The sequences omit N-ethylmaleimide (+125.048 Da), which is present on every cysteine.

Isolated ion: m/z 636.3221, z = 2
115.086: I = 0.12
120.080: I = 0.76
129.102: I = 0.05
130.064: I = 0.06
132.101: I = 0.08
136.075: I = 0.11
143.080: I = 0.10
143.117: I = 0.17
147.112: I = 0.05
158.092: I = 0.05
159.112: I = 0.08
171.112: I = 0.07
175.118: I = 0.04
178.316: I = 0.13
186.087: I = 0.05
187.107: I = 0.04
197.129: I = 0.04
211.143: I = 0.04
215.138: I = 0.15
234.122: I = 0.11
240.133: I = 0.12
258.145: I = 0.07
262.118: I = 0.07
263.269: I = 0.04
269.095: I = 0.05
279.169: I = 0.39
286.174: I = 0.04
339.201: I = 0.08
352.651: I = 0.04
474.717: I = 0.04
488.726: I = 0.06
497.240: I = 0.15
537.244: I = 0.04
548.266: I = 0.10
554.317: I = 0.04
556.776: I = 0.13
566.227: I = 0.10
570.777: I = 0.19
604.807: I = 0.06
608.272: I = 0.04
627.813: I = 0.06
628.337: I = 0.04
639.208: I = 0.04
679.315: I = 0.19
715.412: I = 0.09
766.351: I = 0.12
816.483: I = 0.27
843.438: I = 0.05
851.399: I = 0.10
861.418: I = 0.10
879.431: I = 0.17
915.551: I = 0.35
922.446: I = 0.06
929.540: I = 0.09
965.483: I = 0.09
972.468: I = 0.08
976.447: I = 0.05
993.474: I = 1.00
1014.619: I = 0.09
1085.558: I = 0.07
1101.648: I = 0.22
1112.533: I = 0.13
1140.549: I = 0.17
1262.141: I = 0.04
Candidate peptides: {"AADGNHISLNFL": 0.99}
Error: -0.7 ppm
Intensity explained: 55%
Precursor neutral mass: 1270.630 Da
Labelled peaks: 993.474 = b10; 120.080 = imm. F; 279.169 = y2; 679.315 = b7; 570.777 = b11^2; 1140.549 = b11; 879.431 = b9; 497.240 = b10^2; 1112.533 = y10-17; 556.776 = y10-17^2; 766.351 = b8; 115.086 = a2; 234.122 = int. NF-28; 566.227 = b6; 143.080 = b2; 861.418 = b9-18; 965.483 = a10; 132.101 = y1; 262.118 = int. NF; 488.726 = b10-17^2; 627.813 = prec-17^2; 976.447 = b10-17

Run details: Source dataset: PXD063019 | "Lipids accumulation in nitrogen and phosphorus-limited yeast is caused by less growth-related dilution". The study covers Yarrowia lipolytica and Rhodotorula toruloides. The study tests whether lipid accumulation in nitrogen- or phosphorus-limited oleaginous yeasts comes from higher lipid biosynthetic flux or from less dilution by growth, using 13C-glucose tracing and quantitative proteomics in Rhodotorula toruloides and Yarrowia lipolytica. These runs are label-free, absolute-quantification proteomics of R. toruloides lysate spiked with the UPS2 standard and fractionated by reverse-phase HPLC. The protein sample was treated with trypsin for digestion. Peptide fragmentation: HCD.